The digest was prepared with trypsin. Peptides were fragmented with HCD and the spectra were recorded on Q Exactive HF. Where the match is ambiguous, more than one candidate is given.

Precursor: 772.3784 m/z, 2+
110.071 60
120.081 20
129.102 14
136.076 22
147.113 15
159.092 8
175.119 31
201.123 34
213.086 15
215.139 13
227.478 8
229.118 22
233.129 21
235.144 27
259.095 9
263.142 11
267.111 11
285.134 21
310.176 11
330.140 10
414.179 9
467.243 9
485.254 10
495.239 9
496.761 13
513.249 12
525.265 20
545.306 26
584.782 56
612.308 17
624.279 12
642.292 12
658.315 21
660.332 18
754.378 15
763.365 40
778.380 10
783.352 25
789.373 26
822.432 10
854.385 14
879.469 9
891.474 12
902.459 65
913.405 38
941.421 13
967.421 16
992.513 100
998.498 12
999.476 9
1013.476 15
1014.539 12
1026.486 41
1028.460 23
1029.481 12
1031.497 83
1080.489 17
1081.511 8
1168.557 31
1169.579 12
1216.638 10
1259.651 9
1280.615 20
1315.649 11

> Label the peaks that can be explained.
175.119 = y1 +R; 545.306 = y4 +ELQ; 660.332 = y5 +D; 789.373 = y6 +E; 902.459 = y7 +L; 1031.497 = y8 +E; 1168.557 = y9 +H; 584.782 = y9++; 658.315 = y10++ +F; 229.118 = b2 +EV; 513.249 = b4 +FH; 642.292 = b5 +E; 1013.476 = y8-H2O; 495.239 = b4-H2O; 624.279 = b5-H2O; 201.123 = a2; 485.254 = a4; 763.365 = parent-H2O++; 285.134 = FH internal; 414.179 = FHE internal; 110.071 = imm. H; 120.081 = imm. F

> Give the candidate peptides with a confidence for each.
EVFHELEDELQR (prob. 90%)

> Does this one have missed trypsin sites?
None.

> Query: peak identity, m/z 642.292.
Identity of m/z 642.292: b5 - the first 5 residues (EVFHE), charge 1+.

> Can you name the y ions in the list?
y1, y4, y5, y6, y7, y8, y9 and y10.

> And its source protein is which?
Dystonin (DST, A0AAA9SCC2), residues 1323 to 1334.